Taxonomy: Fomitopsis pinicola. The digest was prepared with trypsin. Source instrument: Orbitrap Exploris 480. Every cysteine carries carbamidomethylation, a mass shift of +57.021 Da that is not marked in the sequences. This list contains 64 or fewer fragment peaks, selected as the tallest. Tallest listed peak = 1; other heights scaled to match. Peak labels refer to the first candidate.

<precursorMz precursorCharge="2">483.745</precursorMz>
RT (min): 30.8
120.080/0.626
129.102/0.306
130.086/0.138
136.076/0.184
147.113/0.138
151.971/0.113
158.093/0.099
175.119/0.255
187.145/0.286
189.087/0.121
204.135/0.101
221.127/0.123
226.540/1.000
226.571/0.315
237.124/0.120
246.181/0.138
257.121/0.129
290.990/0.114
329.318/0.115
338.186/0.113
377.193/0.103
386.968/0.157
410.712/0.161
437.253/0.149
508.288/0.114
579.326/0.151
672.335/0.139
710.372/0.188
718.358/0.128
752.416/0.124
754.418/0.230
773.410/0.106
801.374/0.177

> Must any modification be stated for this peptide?
No, there is none to report.

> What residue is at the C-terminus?
Arginine, i.e. R.

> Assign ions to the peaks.
136.076 [immonium Y], 158.093 [y1-NH3], 175.119 [y1], 257.121 [b3], 338.186 [y2], 377.193 [y3-H2O], 508.288 [y4], 579.326 [y5], 710.372 [y6]

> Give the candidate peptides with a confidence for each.
  GAQMALGYR (99%)

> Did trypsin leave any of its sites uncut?
No missed cleavages.

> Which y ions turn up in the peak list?
y1, y2, y4, y5 and y6.

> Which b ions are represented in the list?
b3.

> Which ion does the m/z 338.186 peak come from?
The ion y2 gives the peak at m/z 338.186; it corresponds to the last 2 residues (YR), charge 1+.